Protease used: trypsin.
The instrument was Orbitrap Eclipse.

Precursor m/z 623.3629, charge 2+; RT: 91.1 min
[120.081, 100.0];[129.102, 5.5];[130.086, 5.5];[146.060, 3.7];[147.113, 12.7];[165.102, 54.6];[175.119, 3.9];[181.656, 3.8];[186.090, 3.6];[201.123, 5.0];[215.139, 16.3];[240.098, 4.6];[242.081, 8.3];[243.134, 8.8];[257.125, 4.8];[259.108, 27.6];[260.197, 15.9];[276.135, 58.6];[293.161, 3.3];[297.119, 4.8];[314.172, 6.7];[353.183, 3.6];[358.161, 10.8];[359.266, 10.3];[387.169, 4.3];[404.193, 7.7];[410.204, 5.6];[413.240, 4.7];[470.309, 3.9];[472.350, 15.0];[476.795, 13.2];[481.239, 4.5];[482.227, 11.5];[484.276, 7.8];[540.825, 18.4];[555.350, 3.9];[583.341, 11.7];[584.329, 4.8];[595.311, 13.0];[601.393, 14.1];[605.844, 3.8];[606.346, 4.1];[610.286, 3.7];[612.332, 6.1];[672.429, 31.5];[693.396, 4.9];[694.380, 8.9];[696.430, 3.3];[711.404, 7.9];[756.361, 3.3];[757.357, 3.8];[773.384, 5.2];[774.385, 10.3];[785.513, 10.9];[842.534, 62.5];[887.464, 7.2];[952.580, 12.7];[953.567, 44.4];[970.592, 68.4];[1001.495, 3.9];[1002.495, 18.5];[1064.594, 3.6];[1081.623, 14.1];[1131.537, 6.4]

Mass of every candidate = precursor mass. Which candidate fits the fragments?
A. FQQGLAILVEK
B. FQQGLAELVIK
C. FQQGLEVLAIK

Option B. Matching b and y ions: 8 for A, 13 for B and 8 for C.

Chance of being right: 0.99
Assigned peaks: 147.113 -> y1; 260.197 -> y2; 359.266 -> y3; 472.350 -> y4; 601.393 -> y5; 672.429 -> y6; 785.513 -> y7; 842.534 -> y8; 970.592 -> y9; 276.135 -> b2; 404.193 -> b3; 774.385 -> b7; 887.464 -> b8; 129.102 -> y1-H2O; 130.086 -> y1-NH3; 952.580 -> y9-H2O; 953.567 -> y9-NH3; 476.795 -> y9-H2O^2+; 540.825 -> y10-H2O^2+; 259.108 -> b2-NH3; 387.169 -> b3-NH3; 756.361 -> b7-H2O; 757.357 -> b7-NH3; 215.139 -> int(EL-CO); 243.134 -> int(EL); 257.125 -> int(QQ); 314.172 -> int(LAE); 413.240 -> int(AELV); 120.081 -> imm. F